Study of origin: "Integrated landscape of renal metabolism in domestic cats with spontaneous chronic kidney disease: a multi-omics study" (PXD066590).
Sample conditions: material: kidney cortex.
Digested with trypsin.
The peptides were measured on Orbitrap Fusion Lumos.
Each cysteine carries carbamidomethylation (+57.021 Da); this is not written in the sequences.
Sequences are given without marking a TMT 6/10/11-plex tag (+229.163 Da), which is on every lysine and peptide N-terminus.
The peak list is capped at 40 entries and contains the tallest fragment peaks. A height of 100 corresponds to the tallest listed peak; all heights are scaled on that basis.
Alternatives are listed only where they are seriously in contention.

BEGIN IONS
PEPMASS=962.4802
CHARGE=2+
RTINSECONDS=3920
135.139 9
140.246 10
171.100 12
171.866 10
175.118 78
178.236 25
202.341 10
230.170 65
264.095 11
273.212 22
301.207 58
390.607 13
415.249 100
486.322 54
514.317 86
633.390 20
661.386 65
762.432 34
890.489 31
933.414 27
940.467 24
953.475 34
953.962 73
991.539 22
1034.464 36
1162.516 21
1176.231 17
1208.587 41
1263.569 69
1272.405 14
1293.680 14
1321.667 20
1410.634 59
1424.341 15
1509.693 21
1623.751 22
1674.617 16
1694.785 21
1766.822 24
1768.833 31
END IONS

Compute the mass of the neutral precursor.
First m/z − 1.00728, then × 2: 1922.946 Da.

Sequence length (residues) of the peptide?
Residues: 15.

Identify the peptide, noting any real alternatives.
1) ANVFTQTCGLQQGDR: high, 99%

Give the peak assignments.
415.249 (b2) | 514.317 (b3) | 175.118 (y1) | 953.962 (precursor-NH3²⁺) | 1263.569 (y11) | 230.170 (cleaved tag) | 661.386 (b4) | 1410.634 (y12) | 301.207 (b1) | 486.322 (a3) | 1208.587 (b9) | 1034.464 (y9) | 953.475 (precursor-H2O²⁺) | 762.432 (b5) | 890.489 (b6) | 933.414 (y8) | 991.539 (b7) | 273.212 (a1) | 1623.751 (y14) | 1509.693 (y13) | 1162.516 (y10) | 1321.667 (b10) | 633.390 (a4) | 1293.680 (a10)

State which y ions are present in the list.
y1, y8, y9, y10, y11, y12, y13 and y14.

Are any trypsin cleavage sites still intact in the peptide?
No missed sites.

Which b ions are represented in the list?
b1, b2, b3, b4, b5, b6, b7, b9 and b10.